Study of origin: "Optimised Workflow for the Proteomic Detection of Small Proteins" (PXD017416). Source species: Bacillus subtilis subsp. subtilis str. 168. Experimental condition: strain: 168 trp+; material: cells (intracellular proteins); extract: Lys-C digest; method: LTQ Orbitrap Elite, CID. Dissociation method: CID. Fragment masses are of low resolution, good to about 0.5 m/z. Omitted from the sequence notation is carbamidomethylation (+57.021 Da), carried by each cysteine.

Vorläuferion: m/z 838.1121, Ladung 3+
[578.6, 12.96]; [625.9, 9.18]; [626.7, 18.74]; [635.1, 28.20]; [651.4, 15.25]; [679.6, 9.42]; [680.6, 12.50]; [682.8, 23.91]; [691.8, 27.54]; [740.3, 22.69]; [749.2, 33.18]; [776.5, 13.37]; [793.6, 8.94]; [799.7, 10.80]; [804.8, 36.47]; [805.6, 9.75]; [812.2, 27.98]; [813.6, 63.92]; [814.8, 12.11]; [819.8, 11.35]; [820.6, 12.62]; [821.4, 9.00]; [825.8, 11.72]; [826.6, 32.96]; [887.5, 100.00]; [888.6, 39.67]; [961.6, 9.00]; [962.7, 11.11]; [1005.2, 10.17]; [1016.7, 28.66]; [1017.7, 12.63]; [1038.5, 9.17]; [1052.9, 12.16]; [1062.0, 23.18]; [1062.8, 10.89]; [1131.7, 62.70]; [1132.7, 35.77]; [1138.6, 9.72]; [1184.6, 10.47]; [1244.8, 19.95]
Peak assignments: 578.6 -> b10^2, 635.1 -> b11^2, 679.6 -> y12^2, 682.8 -> b12-18^2, 691.8 -> b12^2, 740.3 -> b13-18^2, 749.2 -> b13^2, 804.8 -> b14-18^2, 813.6 -> b14^2, 887.5 -> y8, 888.6 -> y8+i, 962.7 -> y17^2, 1005.2 -> b18^2, 1016.7 -> y9, 1017.7 -> y9+i, 1052.9 -> b19-18^2, 1062.0 -> b19^2, 1131.7 -> y10, 1132.7 -> y10+i, 1244.8 -> y11
Rank 1: QAIFEKPDILLLDEPTNAIDEK
Conf.: 0.90
PTMs: none
Calculated monoisotopic mass: 2511.3108 Da
Explained intensity: 70%
Cleavages seen: 8 of 21
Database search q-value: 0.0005
Protein's organism: Bacillus subtilis
Neutral mass: 2511.314 Da
Order not shown by the fragments: Q1-E5, K6-L10, P15-A18, D20-K22